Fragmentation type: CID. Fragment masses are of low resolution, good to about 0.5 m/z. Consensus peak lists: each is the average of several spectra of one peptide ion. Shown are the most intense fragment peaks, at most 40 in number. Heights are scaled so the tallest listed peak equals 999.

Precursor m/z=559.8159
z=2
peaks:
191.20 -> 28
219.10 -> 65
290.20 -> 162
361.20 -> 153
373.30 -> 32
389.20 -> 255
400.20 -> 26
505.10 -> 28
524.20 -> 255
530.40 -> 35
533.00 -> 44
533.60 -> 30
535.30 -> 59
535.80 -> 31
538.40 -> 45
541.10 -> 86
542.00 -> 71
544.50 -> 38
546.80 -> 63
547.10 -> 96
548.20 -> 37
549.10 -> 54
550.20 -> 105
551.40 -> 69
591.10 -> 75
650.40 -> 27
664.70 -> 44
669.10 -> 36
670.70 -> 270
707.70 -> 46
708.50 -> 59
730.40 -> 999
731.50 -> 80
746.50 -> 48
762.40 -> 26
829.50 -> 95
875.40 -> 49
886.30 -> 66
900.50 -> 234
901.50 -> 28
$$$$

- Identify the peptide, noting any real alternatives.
  AFAVPFIEPK (99%)

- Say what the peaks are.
  191.20 a2 | 219.10 b2 | 290.20 b3 | 361.20 a4 | 373.30 y3 | 389.20 b4 | 524.20 y9++ | 730.40 y6 | 731.50 y6 isotope | 746.50 b7 | 829.50 y7 | 875.40 b8 | 900.50 y8 | 901.50 y8 isotope

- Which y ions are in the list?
  y3, y6, y7, y8 and y9.